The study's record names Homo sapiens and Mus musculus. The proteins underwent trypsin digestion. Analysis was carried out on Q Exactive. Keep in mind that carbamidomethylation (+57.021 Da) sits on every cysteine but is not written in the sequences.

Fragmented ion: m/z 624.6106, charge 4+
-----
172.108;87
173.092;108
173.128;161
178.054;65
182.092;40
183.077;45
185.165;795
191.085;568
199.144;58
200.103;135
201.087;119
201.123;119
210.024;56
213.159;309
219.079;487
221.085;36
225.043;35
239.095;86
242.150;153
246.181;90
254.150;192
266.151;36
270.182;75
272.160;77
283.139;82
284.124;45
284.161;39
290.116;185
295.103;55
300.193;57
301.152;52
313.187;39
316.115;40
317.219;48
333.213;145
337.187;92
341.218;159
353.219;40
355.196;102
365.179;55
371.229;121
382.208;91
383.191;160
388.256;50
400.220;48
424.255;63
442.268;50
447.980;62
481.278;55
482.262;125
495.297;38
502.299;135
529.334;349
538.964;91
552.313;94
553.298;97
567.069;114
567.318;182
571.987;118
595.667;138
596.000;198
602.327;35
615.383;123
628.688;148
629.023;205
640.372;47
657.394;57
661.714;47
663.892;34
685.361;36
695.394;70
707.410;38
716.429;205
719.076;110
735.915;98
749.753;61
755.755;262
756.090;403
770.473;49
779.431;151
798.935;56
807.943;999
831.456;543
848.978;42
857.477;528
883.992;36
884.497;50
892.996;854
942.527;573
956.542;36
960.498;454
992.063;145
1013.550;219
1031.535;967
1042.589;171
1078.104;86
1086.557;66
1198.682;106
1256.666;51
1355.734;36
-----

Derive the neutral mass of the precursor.
Evaluating 4 × (m/z − 1.00728) gives 2494.413 Da.

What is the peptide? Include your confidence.
#1 VLQATVVAVGSGSKGKGGEIQPVSVK, 99%

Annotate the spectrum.
172.108 [internal-QA-CO], 173.092 [internal-AT], 173.128 [internal-TV-CO], 185.165 [a2], 199.144 [internal-VV], 200.103 [internal-QA], 201.123 [internal-TV], 213.159 [b2], 242.150 [internal-LQ], 246.181 [y2], 254.150 [internal-ATV-H2O], 266.151 [internal-PVS-H2O], 270.182 [internal-VVA], 272.160 [internal-ATV], 283.139 [internal-QAT-H2O], 284.161 [internal-PVS], 300.193 [internal-TVV], 301.152 [internal-QAT], 313.187 [internal-LQA], 333.213 [y3], 341.218 [b3], 371.229 [internal-ATVV], 400.220 [internal-QATV], 495.297 [b5-H2O], 529.334 [y5], 538.964 [y17(3+)], 571.987 [y18(3+)], 595.667 [y19(3+)], 596.000 [y19(3+)+i], 628.688 [y20(3+)], 629.023 [y20(3+)+i], 640.372 [y6-NH3], 657.394 [y6], 661.714 [y21(3+)], 663.892 [y13(2+)], 695.394 [y22(3+)], 707.410 [y14(2+)], 719.076 [y23(3+)], 735.915 [y15(2+)], 770.473 [y7], 779.431 [y16(2+)], 798.935 [y17-H2O(2+)], 807.943 [y17(2+)], 857.477 [y18(2+)], 883.992 [y19-H2O(2+)], 884.497 [y19-H2O(2+)+i], 892.996 [y19(2+)], 942.527 [y20(2+)], 956.542 [y9], 992.063 [y21(2+)], 1042.589 [y22(2+)], 1078.104 [y23(2+)], 1198.682 [y12]

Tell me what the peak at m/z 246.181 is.
m/z 246.181 is identified as y2, representing the last 2 residues (VK), charge 1+.

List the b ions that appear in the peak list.
b2 and b3.